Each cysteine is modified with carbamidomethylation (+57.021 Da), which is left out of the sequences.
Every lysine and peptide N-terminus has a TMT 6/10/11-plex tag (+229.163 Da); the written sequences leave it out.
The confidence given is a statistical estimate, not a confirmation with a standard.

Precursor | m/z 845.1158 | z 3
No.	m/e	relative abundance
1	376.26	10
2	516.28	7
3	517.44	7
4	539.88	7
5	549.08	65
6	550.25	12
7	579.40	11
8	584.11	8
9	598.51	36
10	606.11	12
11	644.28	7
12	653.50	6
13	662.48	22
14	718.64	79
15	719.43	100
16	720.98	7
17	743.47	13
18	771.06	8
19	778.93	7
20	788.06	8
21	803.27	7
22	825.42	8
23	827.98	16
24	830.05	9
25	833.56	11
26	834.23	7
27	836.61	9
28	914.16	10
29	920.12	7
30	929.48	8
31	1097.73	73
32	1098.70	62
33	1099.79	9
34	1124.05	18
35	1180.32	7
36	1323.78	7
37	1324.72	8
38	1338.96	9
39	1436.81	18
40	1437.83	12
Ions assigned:
- 516.28: y4
- 644.28: y5 +Q
- 743.47: y6 +V
- 929.48: y8 +SV
- 1097.73: y10 +PA
- 606.11: y11^2+ +I
- 1338.96: y12 +Q
- 598.51: b9^2+
- 1323.78: b10 +Q
- 662.48: b10^2+
- 1436.81: b11 +I
- 718.64: b11^2+
- 1124.05: b19^2+
- 1180.32: b20^2+ +I
- 825.42: y7-NH3
- 653.50: b10-H2O^2+
- 549.08: y10^2+ or b8^2+
- 1098.70: y10 isotope
- 1324.72: b10 isotope
Potential peptides:
1) TTMTCSQGVQIPASVVQEVIR	0.90
Modified residues: only the fixed ones; Theoretical neutral mass: 2532.3243 Da; Precursor error: +0.5 ppm; Explained intensity: 62%; Cleavages seen: 9 of 20; Protein's organism: Paratrimastix pyriformis

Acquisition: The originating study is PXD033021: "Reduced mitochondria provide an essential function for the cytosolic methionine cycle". Sample origin: Paratrimastix pyriformis. Experimental condition: material: cells; tmt channels: differential centrifugation subcellular fractions (LOPIT). Proteins were subjected to digestion with trypsin. Acquisition details: instrument Orbitrap Fusion, fragmentation CID. MS2 resolution: low (0.5 m/z tolerance).